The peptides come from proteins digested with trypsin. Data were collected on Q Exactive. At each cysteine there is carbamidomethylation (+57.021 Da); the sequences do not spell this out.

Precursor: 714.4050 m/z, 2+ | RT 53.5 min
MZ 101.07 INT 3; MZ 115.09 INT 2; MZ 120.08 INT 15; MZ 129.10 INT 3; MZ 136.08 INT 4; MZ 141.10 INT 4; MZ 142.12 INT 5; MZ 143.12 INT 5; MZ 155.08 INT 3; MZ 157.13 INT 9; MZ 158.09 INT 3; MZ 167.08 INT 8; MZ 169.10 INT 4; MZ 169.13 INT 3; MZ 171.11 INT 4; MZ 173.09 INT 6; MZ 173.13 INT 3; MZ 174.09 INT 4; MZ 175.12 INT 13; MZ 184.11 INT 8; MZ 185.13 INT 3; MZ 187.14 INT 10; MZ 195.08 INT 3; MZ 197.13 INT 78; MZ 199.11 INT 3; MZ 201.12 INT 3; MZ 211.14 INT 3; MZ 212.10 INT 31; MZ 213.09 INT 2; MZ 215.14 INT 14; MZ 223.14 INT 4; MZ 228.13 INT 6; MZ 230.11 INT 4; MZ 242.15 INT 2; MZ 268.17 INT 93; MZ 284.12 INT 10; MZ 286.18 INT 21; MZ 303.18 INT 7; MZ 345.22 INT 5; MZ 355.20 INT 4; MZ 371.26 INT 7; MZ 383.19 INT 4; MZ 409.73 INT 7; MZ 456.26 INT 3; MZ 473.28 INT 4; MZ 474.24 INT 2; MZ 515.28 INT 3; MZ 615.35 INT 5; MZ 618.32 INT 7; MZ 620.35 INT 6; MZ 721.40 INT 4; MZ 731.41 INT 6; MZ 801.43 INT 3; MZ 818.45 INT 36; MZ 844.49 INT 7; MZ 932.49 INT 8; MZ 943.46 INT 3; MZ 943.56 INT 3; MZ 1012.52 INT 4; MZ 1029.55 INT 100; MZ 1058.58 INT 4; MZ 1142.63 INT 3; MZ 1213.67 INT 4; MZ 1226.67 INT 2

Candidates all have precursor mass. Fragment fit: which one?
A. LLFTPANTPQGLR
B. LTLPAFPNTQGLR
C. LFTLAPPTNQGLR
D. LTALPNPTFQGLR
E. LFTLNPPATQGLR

D fits best. b and y ions that find a matching peak: 3 for A, 6 for B, 3 for C, 14 for D and 3 for E.

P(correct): 99%
Peak labels: y9 1029.55; b3-H2O 268.17; b2-H2O 197.13; y7 818.45; internal-PN 212.10; b3 286.18; imm. F 120.08; b2 215.14; y1 175.12; a2 187.14; internal-AL-CO 157.13; internal-PN-CO 184.11; y8 932.49; y7^2 409.73; internal-TA 173.09; y5 620.35; internal-GL-CO 143.12; y3 345.22; internal-GL 171.11; y6 721.40; y9-NH3 1012.52; y11 1213.67; y4 473.28; y7-NH3 801.43; y10 1142.63; y1-NH3 158.09; imm. Q 101.07; internal-TA-H2O 155.08; internal-PT 199.11; y9^2 515.28; internal-LP 211.14; internal-AL 185.13; y4-NH3 456.26; internal-PTFQ 474.24